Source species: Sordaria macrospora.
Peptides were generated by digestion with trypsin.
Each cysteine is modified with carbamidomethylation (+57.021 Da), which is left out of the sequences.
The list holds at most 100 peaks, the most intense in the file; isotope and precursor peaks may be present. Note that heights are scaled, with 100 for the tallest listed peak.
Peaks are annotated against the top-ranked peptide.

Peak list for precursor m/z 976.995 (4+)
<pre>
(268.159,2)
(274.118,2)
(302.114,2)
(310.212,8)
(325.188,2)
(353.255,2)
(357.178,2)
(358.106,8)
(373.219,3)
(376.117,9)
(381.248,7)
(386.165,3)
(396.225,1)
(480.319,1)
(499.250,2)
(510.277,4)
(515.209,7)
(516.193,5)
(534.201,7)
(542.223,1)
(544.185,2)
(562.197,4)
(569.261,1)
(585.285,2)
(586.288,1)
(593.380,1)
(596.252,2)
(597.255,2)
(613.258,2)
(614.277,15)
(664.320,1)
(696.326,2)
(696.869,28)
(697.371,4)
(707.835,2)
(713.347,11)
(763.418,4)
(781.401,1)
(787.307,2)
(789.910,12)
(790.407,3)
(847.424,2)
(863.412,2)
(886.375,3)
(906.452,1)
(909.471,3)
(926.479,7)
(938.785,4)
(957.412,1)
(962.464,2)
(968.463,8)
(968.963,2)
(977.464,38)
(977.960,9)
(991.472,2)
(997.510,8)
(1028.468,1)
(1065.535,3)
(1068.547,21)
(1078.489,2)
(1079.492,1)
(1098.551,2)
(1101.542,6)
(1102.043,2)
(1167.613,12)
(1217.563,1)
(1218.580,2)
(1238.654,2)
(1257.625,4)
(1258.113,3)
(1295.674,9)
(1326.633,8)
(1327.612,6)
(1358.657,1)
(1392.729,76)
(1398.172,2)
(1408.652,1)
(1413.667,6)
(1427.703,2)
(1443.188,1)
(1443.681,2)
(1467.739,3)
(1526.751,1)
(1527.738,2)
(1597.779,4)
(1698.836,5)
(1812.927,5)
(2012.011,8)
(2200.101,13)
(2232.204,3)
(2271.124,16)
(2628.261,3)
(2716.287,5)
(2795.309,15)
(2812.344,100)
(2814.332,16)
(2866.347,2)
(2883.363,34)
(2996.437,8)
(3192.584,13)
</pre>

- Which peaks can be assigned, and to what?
  373.22,y3 +PTR
510.28,y4 +H
863.41,y7 +SHE
991.47,y8 +Q
1326.63,y11 +PTH
1413.67,y12 +S
1526.75,y13 +L
1597.78,y14 +A
1698.84,y15 +T
906.45,y16(2+) +I
2012.01,y18 +SL
2200.10,y20 +GM
2271.12,y21 +A
2628.26,y24 +DNQ
2812.34,y26 +PS
2883.36,y27 +A
2996.44,y28 +I
3192.58,y30 +PV
386.17,b4
515.21,b5 +E
614.28,b6 +V
713.35,b7 +V
909.47,b9 +PV
997.51,y18-H2O(2+)
2795.31,y26-NH3
1398.17,y26-NH3(2+)
2866.35,y27-NH3
696.33,b7-NH3
310.21,PVI internal
357.18,QEV internal
381.25,PVIA internal
542.22,PSDNQ internal
613.26,PSDNQA internal

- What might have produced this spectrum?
  DAAQEVVPVIAPSDNQAGMSLITALSPTHQSHEHPTR (90%)

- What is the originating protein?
  Heterokaryon incompatibility domain-containing protein (SMACR_08522, A0A8S8ZHQ2), residues 432 to 468.

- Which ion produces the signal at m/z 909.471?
  The annotation at m/z 909.471 is b9, which stands for the first 9 residues (DAAQEVVPV), charge 1+.

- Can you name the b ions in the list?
  b4, b5, b6, b7 and b9.

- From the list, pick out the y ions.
  y3, y4, y7, y8, y11, y12, y13, y14, y15, y16, y18, y20, y21, y24, y26, y27, y28 and y30.